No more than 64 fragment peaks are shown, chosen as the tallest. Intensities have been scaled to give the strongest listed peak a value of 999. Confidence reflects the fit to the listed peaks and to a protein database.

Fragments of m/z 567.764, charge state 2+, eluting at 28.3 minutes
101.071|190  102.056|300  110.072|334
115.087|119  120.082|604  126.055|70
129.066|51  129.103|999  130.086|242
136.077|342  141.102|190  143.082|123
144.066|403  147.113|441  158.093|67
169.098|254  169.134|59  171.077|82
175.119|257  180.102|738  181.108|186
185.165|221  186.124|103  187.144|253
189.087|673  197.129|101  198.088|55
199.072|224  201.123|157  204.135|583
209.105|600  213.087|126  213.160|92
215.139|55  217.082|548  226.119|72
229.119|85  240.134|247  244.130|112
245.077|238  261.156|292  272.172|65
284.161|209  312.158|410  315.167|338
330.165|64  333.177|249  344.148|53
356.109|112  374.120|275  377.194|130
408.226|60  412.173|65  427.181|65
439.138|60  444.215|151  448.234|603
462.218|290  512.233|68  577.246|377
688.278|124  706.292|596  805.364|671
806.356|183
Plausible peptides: {"DTIVEDEEGK": 0.99}
Modified residues: none | Share of listed intensity explained: 49% | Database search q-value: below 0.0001 | Order not shown by the fragments: D1-T2
Assigned peaks: 147.113: y1 +K, 204.135: y2 +G, 333.177: y3 +E, 462.218: y4 +E, 577.246: y5 +D, 706.292: y6 +E, 805.364: y7 +V, 217.082: b2 +DT, 330.165: b3 +I, 129.103: y1-H2O, 130.086: y1-NH3, 186.124: y2-H2O, 315.167: y3-H2O, 444.215: y4-H2O, 688.278: y6-H2O, 199.072: b2-H2O, 312.158: b3-H2O, 189.087: a2, 344.148: VED internal, 356.109: EDE-H2O internal, 374.120: EDE internal, 102.056: immonium E

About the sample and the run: Experimental condition: material: cell pellet. Peptides were generated by digestion with trypsin. These spectra were measured on Q Exactive.